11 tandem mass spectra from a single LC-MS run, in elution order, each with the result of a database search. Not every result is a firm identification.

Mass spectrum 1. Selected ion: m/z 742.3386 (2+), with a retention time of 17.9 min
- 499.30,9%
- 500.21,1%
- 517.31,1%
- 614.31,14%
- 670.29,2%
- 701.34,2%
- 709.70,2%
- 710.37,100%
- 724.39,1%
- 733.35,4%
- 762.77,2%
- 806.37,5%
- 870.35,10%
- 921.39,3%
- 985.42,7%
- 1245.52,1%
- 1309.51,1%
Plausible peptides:
1) (tmt)-GPDN(deam)SM(ox)GFGAER (90%)
Intensity explained: 30% | Backbone bonds with an ion: 4 of 11 | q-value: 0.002 | Precursor neutral mass: 1482.663 Da
Ion assignments: {"614.31": "b4", "870.35": "y8", "499.30": "b3", "985.42": "y9", "733.35": "p-H2O++", "701.34": "b5", "1309.51": "b11", "500.21": "b3 isotope"}

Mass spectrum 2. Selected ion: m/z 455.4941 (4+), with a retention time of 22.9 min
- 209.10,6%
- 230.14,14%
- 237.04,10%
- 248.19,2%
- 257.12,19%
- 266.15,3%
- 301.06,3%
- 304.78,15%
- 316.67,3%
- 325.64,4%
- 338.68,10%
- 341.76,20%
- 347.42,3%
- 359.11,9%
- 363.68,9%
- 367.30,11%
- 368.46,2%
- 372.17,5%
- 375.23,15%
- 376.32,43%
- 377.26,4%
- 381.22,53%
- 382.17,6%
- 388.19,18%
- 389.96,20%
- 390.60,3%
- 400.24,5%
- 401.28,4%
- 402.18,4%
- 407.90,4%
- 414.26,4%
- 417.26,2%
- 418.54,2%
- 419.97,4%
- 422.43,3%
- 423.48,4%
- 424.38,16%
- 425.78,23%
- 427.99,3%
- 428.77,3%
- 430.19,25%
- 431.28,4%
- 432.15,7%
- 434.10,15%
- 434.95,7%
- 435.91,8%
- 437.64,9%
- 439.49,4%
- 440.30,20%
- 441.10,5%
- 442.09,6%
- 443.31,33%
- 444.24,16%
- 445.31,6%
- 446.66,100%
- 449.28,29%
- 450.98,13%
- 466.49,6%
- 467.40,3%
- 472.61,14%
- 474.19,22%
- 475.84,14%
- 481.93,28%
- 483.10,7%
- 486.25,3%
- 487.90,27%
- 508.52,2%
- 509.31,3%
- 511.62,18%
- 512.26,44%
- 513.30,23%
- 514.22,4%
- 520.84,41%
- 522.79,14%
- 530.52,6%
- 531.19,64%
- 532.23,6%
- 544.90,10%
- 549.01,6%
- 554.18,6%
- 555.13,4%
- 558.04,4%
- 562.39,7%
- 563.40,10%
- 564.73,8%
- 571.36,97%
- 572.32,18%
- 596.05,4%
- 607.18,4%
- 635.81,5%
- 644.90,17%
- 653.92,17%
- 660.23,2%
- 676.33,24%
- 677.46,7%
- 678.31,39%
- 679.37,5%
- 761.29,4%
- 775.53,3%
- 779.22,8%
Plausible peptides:
1) (tmt)-EN(deam)GFTQHVYHK(tmt) (98%)
Intensity explained: 39% | Backbone bonds with an ion: 9 of 10 | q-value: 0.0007 | Precursor neutral mass: 1817.947 Da
Ion assignments: {"571.36": "y7++", "531.19": "b3", "381.22": "y7+++ or b5-H2O++", "376.32": "y1", "520.84": "y6++", "678.31": "b4", "676.33": "y3", "513.30": "y2", "474.19": "b2", "388.19": "y4++", "653.92": "b9++", "644.90": "y8++ or b9-H2O++", "522.79": "b7++", "450.98": "p-H2O++++", "338.68": "y3++", "359.11": "b1", "677.46": "y3 isotope", "532.23": "b3 isotope", "679.37": "b4 isotope", "377.26": "y1 isotope"}

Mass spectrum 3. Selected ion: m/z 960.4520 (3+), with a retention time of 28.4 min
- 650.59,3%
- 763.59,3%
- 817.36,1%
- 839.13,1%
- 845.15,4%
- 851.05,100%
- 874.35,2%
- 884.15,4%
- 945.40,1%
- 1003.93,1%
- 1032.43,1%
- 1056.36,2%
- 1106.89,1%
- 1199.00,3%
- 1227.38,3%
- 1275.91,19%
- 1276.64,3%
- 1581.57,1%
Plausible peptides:
1) DDVPGPSTGGSLRDPEPEQAGPSSGVTNR (90%)
Intensity explained: 90% | Backbone bonds with an ion: 9 of 28 | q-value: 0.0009 | Precursor neutral mass: 2878.334 Da
Ion assignments: {"851.05": "y26+++", "1275.91": "y26++", "884.15": "y27+++", "650.59": "y13++", "1227.38": "y25++", "1199.00": "y24++", "763.59": "y15++", "874.35": "y9", "817.36": "y8", "945.40": "y10"}

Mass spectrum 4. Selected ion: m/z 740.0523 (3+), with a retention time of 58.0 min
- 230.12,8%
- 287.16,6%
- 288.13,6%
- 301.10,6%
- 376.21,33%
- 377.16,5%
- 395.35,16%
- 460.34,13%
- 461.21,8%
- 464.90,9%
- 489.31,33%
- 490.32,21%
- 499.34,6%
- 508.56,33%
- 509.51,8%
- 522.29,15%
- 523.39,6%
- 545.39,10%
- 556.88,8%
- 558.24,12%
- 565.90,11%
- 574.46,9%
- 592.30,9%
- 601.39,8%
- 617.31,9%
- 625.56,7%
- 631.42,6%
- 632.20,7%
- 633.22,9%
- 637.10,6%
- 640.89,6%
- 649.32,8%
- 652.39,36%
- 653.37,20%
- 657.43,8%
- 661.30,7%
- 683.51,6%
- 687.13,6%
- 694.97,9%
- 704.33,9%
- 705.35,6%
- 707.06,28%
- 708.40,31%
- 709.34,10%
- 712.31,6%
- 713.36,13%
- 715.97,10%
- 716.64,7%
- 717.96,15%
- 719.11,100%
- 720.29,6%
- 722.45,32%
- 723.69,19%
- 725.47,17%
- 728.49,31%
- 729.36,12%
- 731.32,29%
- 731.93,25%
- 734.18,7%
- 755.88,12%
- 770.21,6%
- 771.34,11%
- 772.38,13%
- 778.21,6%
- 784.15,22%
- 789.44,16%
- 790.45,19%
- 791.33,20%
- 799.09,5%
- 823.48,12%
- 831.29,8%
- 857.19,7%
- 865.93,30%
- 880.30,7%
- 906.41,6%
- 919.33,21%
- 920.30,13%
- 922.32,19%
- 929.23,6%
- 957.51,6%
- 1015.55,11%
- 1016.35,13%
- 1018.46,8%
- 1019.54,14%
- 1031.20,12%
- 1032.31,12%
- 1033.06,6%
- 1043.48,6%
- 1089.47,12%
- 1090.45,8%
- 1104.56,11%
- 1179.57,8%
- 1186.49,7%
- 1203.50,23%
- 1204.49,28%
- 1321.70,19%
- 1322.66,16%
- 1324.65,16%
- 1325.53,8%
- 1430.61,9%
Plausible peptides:
1) (tmt)-TESNQ(deam)EVANPEHYIK(tmt) (70%)
2) (tmt)-TESN(deam)QEVANPEHYIK(tmt) (20%)
Precursor neutral mass: 2217.135 Da
Ion assignments (first sequence): {"652.39": "y3", "489.31": "y2", "508.56": "y6++", "376.21": "y1", "1203.50": "b9", "784.15": "b12++", "919.33": "b6", "653.37": "y3 isotope", "790.45": "b5", "789.44": "y4", "772.38": "y4-NH3 or b5-H2O", "920.30": "b6 isotope", "558.24": "y12+++", "1089.47": "b8", "1015.55": "y6", "545.39": "b8++", "1090.45": "b8 isotope", "1018.46": "b7", "1186.49": "b9-NH3", "661.30": "b4", "377.16": "y1 isotope"}

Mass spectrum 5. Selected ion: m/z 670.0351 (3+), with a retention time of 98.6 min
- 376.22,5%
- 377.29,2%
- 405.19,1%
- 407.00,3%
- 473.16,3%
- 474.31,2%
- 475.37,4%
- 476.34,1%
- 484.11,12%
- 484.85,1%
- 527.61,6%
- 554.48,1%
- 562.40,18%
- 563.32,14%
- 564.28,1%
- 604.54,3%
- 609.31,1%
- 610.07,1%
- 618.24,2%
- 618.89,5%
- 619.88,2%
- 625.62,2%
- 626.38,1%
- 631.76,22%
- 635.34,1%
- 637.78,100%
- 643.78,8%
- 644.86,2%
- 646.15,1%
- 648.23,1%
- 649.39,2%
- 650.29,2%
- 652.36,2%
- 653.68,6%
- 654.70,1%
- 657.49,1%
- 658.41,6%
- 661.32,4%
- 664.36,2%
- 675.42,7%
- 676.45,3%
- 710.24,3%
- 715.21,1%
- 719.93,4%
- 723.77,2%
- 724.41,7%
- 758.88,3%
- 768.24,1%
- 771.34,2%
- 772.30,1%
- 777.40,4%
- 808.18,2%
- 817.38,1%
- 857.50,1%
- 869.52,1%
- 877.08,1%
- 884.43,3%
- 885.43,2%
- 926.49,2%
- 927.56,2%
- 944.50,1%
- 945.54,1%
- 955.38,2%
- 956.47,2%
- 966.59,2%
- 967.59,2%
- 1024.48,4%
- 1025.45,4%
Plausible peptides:
1) (tmt)-SSS(ph)SLLASPGHISVK(tmt) (50%)
2) (tmt)-SSSS(ph)LLASPGHISVK(tmt) (25%)
3) (tmt)-SS(ph)SSLLASPGHISVK(tmt) (10%)
4) (tmt)-S(ph)SSSLLASPGHISVK(tmt) (10%)
Precursor neutral mass: 2007.083 Da
Ion assignments (first sequence): {"637.78": "p-H3PO4+++", "562.40": "y3", "484.11": "y7++", "527.61": "y8++", "475.37": "y2", "1024.48": "b8-H2O", "884.43": "b6", "955.38": "b7", "618.24": "b11-H3PO4++", "956.47": "b7 isotope", "476.34": "y2 isotope"}

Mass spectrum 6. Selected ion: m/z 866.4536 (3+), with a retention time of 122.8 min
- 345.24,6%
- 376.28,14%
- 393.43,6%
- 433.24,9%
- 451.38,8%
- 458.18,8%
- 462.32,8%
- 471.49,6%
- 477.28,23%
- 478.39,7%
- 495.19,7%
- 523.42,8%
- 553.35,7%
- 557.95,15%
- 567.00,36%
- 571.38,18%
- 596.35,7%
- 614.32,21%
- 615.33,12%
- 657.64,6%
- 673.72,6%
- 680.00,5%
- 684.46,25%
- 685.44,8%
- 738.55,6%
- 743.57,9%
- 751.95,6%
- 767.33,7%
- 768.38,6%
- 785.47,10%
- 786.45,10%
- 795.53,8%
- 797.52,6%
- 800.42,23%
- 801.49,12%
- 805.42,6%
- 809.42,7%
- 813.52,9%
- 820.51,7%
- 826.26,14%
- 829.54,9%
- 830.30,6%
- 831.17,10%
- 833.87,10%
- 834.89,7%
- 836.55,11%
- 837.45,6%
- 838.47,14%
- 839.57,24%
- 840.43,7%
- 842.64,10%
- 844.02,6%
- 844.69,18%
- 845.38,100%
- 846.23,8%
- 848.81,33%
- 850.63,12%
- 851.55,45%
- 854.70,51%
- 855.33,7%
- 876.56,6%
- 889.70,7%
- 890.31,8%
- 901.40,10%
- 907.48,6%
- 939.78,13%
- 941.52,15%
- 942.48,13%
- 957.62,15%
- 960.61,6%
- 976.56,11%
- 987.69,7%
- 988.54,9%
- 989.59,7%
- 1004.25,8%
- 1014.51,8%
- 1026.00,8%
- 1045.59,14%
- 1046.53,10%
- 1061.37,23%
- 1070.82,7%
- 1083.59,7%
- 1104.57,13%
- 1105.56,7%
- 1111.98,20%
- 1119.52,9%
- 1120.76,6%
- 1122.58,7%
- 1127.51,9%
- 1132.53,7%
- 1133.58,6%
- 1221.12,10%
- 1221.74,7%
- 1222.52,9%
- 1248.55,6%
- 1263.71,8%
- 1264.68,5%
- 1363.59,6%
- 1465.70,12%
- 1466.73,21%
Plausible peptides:
1) (tmt)-DLLLTSSYLS(fo)DSGSTGEHTK(tmt) (75%)
Precursor neutral mass: 2596.339 Da
Ion assignments: {"567.00": "y9++", "848.81": "b14++", "684.46": "b4", "800.42": "y5", "477.28": "y2", "614.32": "y3", "571.38": "b3", "957.62": "y16++", "941.52": "b7-H2O", "1045.59": "y8", "376.28": "y1", "1104.57": "b8-H2O", "801.49": "y5 isotope", "1465.70": "b11", "1046.53": "y8 isotope", "785.47": "b5", "901.40": "y6", "1127.51": "y19++", "743.57": "y4", "988.54": "y7", "523.42": "y8++", "451.38": "y6++", "685.44": "b4 isotope", "458.18": "b2", "1105.56": "b8-H2O isotope", "553.35": "b3-H2O", "1132.53": "y9", "596.35": "y3-H2O", "1122.58": "b8", "478.39": "y2 isotope", "345.24": "b1", "738.55": "y12++", "805.42": "b13++", "1133.58": "y9 isotope"}

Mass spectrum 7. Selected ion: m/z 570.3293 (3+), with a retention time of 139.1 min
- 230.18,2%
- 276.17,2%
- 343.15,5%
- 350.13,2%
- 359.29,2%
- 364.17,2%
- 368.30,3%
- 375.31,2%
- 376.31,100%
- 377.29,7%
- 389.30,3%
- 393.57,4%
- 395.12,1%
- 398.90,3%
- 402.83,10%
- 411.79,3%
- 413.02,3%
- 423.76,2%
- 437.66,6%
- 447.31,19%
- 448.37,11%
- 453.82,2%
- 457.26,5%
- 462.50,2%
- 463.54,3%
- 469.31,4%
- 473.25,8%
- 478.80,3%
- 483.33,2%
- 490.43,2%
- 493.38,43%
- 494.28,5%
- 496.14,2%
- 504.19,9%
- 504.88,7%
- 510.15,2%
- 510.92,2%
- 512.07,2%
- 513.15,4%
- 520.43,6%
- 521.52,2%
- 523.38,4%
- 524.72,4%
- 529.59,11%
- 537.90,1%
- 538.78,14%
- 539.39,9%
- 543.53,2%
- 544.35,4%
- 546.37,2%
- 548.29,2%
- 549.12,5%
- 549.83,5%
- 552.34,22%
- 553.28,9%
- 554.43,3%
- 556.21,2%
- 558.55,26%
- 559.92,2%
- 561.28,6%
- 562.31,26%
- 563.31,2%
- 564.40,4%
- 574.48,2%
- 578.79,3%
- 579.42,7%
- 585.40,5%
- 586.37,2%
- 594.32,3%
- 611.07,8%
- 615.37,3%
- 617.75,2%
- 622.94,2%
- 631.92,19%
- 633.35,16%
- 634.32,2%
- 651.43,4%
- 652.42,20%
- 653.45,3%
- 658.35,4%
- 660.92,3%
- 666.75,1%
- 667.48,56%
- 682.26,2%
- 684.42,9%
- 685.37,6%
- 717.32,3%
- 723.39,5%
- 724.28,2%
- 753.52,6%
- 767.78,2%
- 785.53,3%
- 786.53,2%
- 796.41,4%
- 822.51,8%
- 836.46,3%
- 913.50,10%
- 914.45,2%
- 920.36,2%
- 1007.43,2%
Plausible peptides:
1) (tmt)-LPVITC(cam)YADAK(tmt) (99%)
Intensity explained: 47% | Backbone bonds with an ion: 9 of 10 | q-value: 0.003 | Precursor neutral mass: 1707.966 Da
Ion assignments: {"376.31": "y1", "667.48": "b10++", "562.31": "y3", "652.42": "b4", "631.92": "b9++", "447.31": "y2", "633.35": "y4", "538.78": "b7++", "529.59": "y7++ or b7-H2O++", "913.50": "b6", "539.39": "b3", "753.52": "b5", "343.15": "b1", "544.35": "y3-H2O", "796.41": "y5", "653.45": "b4 isotope", "478.80": "y6++", "615.37": "y4-H2O", "563.31": "y3 isotope", "634.32": "y4 isotope", "914.45": "b6 isotope"}

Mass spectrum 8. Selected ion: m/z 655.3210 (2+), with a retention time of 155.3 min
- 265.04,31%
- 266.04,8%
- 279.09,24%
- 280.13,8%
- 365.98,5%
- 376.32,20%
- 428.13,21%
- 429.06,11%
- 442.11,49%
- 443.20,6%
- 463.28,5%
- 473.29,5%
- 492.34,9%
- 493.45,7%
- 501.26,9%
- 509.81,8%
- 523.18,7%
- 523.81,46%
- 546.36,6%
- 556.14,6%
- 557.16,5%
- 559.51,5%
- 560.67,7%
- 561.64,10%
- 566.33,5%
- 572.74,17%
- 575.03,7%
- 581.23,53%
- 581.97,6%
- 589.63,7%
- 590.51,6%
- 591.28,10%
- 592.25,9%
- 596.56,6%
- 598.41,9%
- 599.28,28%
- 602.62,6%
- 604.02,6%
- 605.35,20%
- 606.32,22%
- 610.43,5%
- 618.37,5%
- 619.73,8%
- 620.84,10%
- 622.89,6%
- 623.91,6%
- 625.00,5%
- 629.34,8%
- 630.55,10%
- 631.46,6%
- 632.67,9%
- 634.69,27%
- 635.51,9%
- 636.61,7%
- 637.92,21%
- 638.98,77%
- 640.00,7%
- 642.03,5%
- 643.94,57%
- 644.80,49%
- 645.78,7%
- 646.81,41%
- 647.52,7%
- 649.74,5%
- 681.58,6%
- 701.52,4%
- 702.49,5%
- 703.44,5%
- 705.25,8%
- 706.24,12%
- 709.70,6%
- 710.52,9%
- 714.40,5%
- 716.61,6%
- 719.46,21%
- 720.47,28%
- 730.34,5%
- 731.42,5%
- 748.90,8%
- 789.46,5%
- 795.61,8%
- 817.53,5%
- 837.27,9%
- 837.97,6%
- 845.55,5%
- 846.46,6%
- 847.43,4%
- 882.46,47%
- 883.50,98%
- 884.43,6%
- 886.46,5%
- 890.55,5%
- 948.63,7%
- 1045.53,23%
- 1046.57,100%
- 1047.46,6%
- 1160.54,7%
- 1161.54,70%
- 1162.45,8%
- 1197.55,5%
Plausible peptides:
1) (tmt)-VYINYYDM (80%)
Precursor neutral mass: 1308.627 Da
Ion assignments: {"882.46": "b5", "265.04": "y2", "1045.53": "b6", "719.46": "b4", "428.13": "y3", "605.35": "b3", "591.28": "y4", "492.34": "b2", "705.25": "y5", "1160.54": "b7"}

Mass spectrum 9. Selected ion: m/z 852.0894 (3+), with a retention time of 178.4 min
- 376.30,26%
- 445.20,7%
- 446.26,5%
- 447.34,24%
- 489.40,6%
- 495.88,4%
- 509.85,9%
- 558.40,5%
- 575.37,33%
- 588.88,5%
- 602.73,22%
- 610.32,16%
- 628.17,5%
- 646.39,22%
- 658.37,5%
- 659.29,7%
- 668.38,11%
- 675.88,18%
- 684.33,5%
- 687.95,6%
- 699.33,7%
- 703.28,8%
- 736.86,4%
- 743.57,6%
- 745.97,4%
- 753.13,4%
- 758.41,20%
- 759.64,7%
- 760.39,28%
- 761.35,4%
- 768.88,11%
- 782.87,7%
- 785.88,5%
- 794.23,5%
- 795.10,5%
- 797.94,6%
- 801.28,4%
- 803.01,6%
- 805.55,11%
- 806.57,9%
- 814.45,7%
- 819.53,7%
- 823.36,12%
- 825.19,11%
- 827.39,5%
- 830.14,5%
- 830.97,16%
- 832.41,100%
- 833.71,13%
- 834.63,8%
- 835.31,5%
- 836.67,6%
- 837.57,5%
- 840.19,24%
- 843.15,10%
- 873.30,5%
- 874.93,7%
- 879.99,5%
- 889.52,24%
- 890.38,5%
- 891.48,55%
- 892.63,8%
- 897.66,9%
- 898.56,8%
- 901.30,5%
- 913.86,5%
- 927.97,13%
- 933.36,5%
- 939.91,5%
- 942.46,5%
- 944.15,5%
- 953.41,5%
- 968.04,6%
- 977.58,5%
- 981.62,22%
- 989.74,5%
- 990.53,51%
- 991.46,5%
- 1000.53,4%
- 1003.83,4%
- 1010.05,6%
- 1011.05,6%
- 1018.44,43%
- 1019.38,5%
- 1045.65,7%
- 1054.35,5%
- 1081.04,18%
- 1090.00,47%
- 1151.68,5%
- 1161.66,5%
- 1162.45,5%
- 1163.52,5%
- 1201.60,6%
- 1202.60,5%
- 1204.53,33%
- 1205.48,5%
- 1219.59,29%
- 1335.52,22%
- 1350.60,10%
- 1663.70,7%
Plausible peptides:
1) (tmt)-SVNEVMEWMNN(deam)VMNAQAK(tmt) (60%)
2) (tmt)-SVNEVMEWMN(deam)NVMNAQAK(tmt) (35%)
Precursor neutral mass: 2553.246 Da
Ion assignments (first sequence): {"832.41": "b12++", "891.48": "y6", "990.53": "y7", "1090.00": "b17++", "1018.44": "b7", "1204.53": "b8", "575.37": "y3", "1219.59": "y9", "760.39": "y5", "376.30": "y1", "447.34": "y2", "889.52": "b6", "602.73": "b8++", "646.39": "y4", "981.62": "b15-H2O++", "1335.52": "b9", "758.41": "b5", "675.88": "y10++", "1081.04": "b17-H2O++", "610.32": "y9++", "833.71": "y12++", "823.36": "b12-H2O++", "768.88": "y11++", "668.38": "b9++", "1350.60": "y10", "509.85": "b7++", "892.63": "y6 isotope", "1663.70": "b12", "782.87": "b11++", "659.29": "b4", "890.38": "b6 isotope", "1019.38": "b7 isotope", "991.46": "y7 isotope", "1205.48": "b8 isotope", "1000.53": "b7-H2O", "761.35": "y5 isotope"}

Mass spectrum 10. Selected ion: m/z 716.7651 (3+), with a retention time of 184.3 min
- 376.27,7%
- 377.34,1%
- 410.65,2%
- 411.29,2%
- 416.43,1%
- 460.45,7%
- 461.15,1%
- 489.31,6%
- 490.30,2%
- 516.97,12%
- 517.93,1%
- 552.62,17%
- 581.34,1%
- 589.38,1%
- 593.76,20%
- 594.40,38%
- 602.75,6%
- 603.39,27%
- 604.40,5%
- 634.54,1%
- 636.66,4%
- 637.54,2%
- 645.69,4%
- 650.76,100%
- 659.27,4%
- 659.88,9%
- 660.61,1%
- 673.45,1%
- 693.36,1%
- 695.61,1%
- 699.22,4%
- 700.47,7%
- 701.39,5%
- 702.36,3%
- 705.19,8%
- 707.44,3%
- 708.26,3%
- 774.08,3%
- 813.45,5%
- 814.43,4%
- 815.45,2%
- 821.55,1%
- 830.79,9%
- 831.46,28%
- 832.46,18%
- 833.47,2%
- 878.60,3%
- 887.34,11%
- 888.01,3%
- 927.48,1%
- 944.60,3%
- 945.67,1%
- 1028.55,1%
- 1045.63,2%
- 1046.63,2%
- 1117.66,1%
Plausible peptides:
1) (tmt)-AIGPHDVLATLLN(deam)NLK(tmt) (50%)
2) (tmt)-AIGPHDVLATLLNN(deam)LK(tmt) (45%)
Precursor neutral mass: 2147.273 Da
Ion assignments (first sequence): {"650.76": "b11-H2O++ or b11-NH3++", "831.46": "y5", "603.39": "y3", "593.76": "b10-H2O++", "832.46": "y5 isotope", "552.62": "b9++", "516.97": "b8++", "887.34": "b15++", "659.88": "b11++", "830.79": "b14++ or y13-H2O++", "700.47": "y4-H2O", "376.27": "y1", "602.75": "b10++", "489.31": "y2", "813.45": "y5-H2O", "604.40": "y3 isotope", "944.60": "y6", "1045.63": "y7", "410.65": "b6++", "490.30": "y2 isotope", "1046.63": "y7 isotope", "377.34": "y1 isotope", "945.67": "y6 isotope"}

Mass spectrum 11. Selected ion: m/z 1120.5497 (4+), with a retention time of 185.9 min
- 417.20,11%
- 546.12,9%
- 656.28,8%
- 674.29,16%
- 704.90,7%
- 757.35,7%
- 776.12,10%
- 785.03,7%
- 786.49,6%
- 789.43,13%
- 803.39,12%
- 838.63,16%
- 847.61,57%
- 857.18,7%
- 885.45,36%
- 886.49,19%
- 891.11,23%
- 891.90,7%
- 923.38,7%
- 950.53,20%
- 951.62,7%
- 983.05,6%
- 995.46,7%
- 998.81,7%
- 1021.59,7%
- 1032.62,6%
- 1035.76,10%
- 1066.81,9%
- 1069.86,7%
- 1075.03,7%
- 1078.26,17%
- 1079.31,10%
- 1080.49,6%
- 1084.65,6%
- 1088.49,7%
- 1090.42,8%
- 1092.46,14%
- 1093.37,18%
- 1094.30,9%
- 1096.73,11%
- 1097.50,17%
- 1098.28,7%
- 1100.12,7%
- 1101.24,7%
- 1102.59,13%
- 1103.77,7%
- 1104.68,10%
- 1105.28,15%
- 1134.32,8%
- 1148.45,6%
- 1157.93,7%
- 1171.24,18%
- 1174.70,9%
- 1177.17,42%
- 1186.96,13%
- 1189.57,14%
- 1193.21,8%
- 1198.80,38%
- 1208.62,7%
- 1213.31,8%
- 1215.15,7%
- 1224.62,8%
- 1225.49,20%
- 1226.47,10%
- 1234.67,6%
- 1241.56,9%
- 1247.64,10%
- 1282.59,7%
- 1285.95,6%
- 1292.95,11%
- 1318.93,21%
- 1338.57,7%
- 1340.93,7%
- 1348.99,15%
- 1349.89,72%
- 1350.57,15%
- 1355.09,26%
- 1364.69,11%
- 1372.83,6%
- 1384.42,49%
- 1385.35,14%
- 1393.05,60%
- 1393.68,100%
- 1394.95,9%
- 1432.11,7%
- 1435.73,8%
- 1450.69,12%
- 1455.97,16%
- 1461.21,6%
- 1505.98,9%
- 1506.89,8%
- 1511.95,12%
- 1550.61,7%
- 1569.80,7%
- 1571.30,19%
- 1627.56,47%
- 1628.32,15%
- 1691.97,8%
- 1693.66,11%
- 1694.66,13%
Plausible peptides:
1) (tmt)-ILAETQPELGTWGDGK(tmt)GEDELSPEEIQM(ox)FEQENQR isolated at M+1 (98%)
Intensity explained: 49% | Backbone bonds with an ion: 18 of 34 | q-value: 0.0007 | Precursor neutral mass: 4478.170 Da (M+1 peak)
Ion assignments: {"1393.68": "b22++", "1349.89": "b21++", "847.61": "y13++", "1384.42": "b22-H2O++", "1627.56": "b26++ or y26++", "1198.80": "y29+++", "885.45": "b6", "891.11": "y14++", "950.53": "y7", "1225.49": "y9", "886.49": "b6 isotope", "1171.24": "b18++", "1078.26": "b16++", "1097.50": "y8", "1455.97": "y23++", "674.29": "y5", "1694.66": "y13 isotope", "803.39": "y6", "1693.66": "y13", "417.20": "y3", "1364.69": "b11-H2O", "1226.47": "y9 isotope", "1241.56": "y30+++", "546.12": "y4", "1066.81": "y25+++", "1224.62": "b9", "1134.32": "y18++", "656.28": "y5-H2O or b4", "951.62": "y7 isotope", "1338.57": "y10", "757.35": "b5"}

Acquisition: Sample species: Homo sapiens. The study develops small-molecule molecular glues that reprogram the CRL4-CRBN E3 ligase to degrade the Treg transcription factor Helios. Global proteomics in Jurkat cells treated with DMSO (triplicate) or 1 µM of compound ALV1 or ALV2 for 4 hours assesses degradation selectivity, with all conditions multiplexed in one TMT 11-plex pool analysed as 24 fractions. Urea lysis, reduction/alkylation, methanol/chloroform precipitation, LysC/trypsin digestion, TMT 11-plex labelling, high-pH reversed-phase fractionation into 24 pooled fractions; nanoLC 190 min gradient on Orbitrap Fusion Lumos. Recorded for this sample: run type: fraction series; strain: Jurkat; material: cells; health: T-cell acute lymphoblastic leukemia cell line; time: 4 hours; tmt channels: vehicle (DMSO) x3, ALV1 1 µM, ALV2 1 µM; fraction: 1. The peptides result from digestion with trypsin. The peptide ions were fragmented by CID; the mass spectrometer was Orbitrap Fusion Lumos. MS2 resolution: low (0.5 m/z tolerance).